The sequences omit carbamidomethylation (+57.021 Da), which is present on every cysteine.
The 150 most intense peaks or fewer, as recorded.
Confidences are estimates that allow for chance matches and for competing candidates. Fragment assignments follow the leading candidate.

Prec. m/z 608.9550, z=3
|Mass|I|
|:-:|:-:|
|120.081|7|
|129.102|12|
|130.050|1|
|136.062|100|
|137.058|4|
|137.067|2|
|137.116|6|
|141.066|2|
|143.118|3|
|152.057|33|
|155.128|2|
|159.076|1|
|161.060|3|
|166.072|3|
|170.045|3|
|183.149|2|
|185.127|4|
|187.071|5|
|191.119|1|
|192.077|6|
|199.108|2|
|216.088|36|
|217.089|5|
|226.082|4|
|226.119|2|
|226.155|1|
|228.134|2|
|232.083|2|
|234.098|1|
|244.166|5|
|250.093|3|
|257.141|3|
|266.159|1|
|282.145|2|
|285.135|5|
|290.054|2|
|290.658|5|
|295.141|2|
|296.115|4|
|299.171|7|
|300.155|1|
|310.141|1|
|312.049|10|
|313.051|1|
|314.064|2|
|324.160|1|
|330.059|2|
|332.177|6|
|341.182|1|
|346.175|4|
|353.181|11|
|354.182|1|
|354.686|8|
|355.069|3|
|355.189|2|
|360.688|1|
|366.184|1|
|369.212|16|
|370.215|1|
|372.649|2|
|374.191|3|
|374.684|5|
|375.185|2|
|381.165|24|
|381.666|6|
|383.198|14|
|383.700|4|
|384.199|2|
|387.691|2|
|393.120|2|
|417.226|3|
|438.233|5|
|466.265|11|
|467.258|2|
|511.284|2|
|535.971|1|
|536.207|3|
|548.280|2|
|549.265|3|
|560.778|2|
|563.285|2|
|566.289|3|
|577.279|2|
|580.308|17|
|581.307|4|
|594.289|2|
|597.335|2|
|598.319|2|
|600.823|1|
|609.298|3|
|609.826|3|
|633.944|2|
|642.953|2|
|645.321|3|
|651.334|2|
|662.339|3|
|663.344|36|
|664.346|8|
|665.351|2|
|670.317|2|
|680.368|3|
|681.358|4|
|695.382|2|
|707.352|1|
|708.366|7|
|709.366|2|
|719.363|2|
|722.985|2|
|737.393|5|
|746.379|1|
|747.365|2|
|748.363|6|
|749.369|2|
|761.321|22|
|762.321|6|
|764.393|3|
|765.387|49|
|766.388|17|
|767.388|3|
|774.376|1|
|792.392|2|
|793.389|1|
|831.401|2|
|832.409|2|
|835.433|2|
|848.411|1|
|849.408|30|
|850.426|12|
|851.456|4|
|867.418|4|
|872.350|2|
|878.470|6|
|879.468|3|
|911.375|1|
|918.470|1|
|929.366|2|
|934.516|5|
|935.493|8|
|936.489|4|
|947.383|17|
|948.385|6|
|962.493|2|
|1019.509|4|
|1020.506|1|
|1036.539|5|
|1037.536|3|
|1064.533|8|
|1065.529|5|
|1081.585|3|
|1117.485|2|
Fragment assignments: 185.127 y_1, 369.212 y_3, 536.207 y_4, 761.321 y_6, 381.165 y_6^2, 947.383 y_8, 1117.485 y_10, 353.181 b_3, 466.265 b_4, 580.308 b_5, 290.658 b_5^2, 708.366 b_6, 354.686 b_6^2, 765.387 b_7, 383.198 b_7^2, 878.470 b_8, 935.493 b_9, 1064.533 b_10, 645.321 b_12^2, 438.233 y_4-H3PO4, 566.289 y_5-H3PO4, 663.344 y_6-H3PO4, 332.177 y_6-H3PO4^2, 372.649 y_6-NH3^2, 792.392 y_7-H3PO4, 872.350 y_7-H2O, 849.408 y_8-H3PO4, 929.366 y_8-H2O, 962.493 y_9-H3PO4, 1019.509 y_10-H3PO4, 563.285 b_5-NH3, 282.145 b_5-NH3^2, 346.175 b_6-NH3^2, 748.363 b_7-NH3, 374.191 b_7-H2O^2, 374.684 b_7-NH3^2, 918.470 b_9-NH3, 680.368 a_6, 737.393 a_7, 1036.539 a_10, 159.076 internal-AD-CO, 187.071 internal-AD, 226.119 internal-PQ, 228.134 internal-LN, 299.171 internal-QGI, 300.155 internal-ADL, 393.120 internal-PQS[+79.9663], 354.182 b_3 13C, 355.189 b_6^2 13C, 370.215 y_3 13C, 375.185 b_7-NH3^2 13C, 381.666 y_6^2 13C, 383.700 b_7^2 13C, 384.199 b_7^2 13C2, 581.307 b_5 13C, 664.346 y_6-H3PO4 13C, 665.351 y_6-H3PO4 13C2, 709.366 b_6 13C, 749.369 b_7-NH3 13C, 762.321 y_6 13C, 766.388 b_7 13C, 767.388 b_7 13C2, 793.389 y_7-H3PO4 13C, 879.468 b_8 13C, 936.489 b_9 13C, 948.385 y_8 13C, 1020.506 y_10-H3PO4 13C, 1037.536 a_10 13C, 1065.529 b_10 13C
Proposed sequence: R[+10.0083]ADLNQGIGEPQS[+79.9663]PSR[+10.0083]
Reliability: secure
Also possible: none in contention
Modified residues: a heavy SILAC label on R1, phosphorylation on S13 and a heavy SILAC label on R16
Theoretical neutral mass: 1823.8430 Da
Precursor mass error: +0.1 ppm
Share of listed intensity explained: 55%
Source protein: EF-hand domain-containing protein D2 (EFHD2, Q96C19)
Protein positions: 62-77
Order taken from the database: R1-D3, P11-Q12, P14-S15

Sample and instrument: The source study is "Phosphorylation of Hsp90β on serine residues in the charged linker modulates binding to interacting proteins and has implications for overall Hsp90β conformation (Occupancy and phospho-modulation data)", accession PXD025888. The sample derives from Homo sapiens. Measured on Orbitrap Fusion.